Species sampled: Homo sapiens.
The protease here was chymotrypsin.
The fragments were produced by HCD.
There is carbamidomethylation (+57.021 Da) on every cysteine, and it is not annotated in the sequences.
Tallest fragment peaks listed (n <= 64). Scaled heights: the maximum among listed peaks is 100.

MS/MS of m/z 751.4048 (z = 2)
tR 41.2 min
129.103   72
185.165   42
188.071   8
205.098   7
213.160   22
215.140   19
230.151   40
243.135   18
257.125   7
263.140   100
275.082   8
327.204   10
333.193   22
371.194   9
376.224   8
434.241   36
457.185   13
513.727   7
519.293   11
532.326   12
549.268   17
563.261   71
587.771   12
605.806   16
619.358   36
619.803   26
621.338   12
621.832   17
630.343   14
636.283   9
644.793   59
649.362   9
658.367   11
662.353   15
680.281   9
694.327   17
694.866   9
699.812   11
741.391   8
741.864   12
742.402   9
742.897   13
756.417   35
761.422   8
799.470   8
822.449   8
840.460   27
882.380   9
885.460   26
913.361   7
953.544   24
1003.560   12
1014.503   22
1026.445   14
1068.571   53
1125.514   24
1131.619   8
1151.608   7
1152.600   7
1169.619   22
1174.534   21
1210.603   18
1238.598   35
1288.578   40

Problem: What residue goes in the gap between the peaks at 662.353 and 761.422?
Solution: gap=99.069; residue=valine (V); residue mass=99.068

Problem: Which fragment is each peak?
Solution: 205.098 [y1+]; 333.193 [y2+]; 434.241 [y3+]; 549.268 [y4+]; 662.353 [y5+]; 761.422 [y6+]; 1003.560 [y8+]; 1131.619 [y9+]; 630.343 [y10++]; 694.866 [y11++]; 243.135 [b2+]; 371.194 [b3+]; 741.391 [b6+]; 840.460 [b7+]; 953.544 [b8+]; 1068.571 [b9+]; 1169.619 [b10+]; 649.362 [b11++]; 621.338 [y10-H2O++]; 621.832 [y10-NH3++]; 822.449 [b7-H2O+]; 1151.608 [b10-H2O+]; 1152.600 [b10-NH3+]; 215.140 [a2+]; 742.402 [prec-H2O++]; 742.897 [prec-NH3++]

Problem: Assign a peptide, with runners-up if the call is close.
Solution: LEQQNKVLDTKW (high, 99%)
Another precursor seems to contribute: LVNCEEHSRIPF (2+, m/z 750.87): 213.160 [b2+]; 263.140 [y2+]; 327.204 [b3+]; 376.224 [y3+]; 532.326 [y4+]; 619.358 [y5+]; 756.417 [y6+]; 882.380 [b7+]; 885.460 [y7+]; 1014.503 [y8+]; 1125.514 [b9+]; 1174.534 [y9+]; 1238.598 [b10+]; 1288.578 [y10+]